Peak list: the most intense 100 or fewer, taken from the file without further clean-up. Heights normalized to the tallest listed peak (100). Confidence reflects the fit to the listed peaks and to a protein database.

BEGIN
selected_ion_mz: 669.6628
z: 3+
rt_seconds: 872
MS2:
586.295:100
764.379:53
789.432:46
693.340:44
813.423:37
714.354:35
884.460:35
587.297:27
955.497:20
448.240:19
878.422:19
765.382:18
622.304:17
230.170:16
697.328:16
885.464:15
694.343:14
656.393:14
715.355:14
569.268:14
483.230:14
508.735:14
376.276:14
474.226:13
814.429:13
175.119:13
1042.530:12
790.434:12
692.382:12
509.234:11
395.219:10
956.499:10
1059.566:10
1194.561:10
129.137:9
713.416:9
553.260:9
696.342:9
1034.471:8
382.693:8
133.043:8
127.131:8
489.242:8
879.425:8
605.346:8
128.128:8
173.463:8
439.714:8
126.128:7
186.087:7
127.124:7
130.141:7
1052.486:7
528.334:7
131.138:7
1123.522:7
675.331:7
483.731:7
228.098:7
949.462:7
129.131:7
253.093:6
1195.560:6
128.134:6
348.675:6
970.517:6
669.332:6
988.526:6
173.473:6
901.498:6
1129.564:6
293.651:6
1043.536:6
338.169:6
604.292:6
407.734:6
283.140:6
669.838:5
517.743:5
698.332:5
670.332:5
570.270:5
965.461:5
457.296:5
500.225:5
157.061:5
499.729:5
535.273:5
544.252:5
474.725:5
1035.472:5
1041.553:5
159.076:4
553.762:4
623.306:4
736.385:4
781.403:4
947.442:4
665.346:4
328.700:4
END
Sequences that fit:
* [+229.1629]-W[+31.9898]SSAANSSAAVQPGQER (confidence 90%)
PTMs: a TMT 6/10/11-plex tag on the N-terminus and dioxidation on W1; Elemental formula: C80[13C]4H132N25[15N]O31; Error: +0.5 ppm; Matched intensity: 68%; Backbone bonds with an ion: 14 of 16; Organism: Chaetomium thermophilum; Observed mass: 2005.967 Da; Residues the ladder does not order: G14-E16
Peak identities: y1 at 175.119, y4 at 489.242, y5 at 586.295, y5(2+) at 293.651, y6 at 714.354, y7 at 813.423, y8 at 884.460, y9 at 955.497, y10 at 1042.530, y11 at 1129.564, b1 at 448.240, b2 at 535.273, b3 at 622.304, b4 at 693.340, b5 at 764.379, b6 at 878.422, b7 at 965.461, b8 at 1052.486, b9 at 1123.522, b10 at 1194.561, y5-NH3 at 569.268, y6-H2O at 696.342, y6-NH3 at 697.328, y6-H2O(2+) at 348.675, b3-H2O at 604.292, b4-H2O at 675.331, b7-H2O at 947.442, b8-H2O at 1034.471, a4 at 665.346, a5 at 736.385, internal SA at 159.076, internal AN at 186.087, internal QPG at 283.140, intact tag at 230.170, reporter ion at 126.128, reporter ion at 127.124, reporter ion at 127.131, reporter ion at 128.128, reporter ion at 128.134, reporter ion at 129.131, reporter ion at 129.137, reporter ion at 130.141, reporter ion at 131.138, y5-NH3 M+1 at 570.270, y5 M+1 at 587.297, b3 M+1 at 623.306, b4 M+1 at 694.343, y6-NH3 M+1 at 698.332, y6 M+1 at 715.355, b5 M+1 at 765.382, y7 M+1 at 814.429, b6 M+1 at 879.425, y8 M+1 at 885.464, y9 M+1 at 956.499, b8-H2O M+1 at 1035.472, y10 M+1 at 1043.536, b10 M+1 at 1195.560

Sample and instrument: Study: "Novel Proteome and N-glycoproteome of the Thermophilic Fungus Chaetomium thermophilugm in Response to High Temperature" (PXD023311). Sample species: Thermochaetoides thermophila. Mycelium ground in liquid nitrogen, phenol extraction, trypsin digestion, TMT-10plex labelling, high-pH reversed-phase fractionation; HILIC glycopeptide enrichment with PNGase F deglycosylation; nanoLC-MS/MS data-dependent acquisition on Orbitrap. Recorded for this sample: strain: CGMCC 3.17990; material: mycelium; medium: CCM medium; time: 3 days growth; temperature: 30, 50 and 55 °C mixed in one TMT set; fraction: 1. Protein cleavage by trypsin. Instrument: Q Exactive Plus, HCD.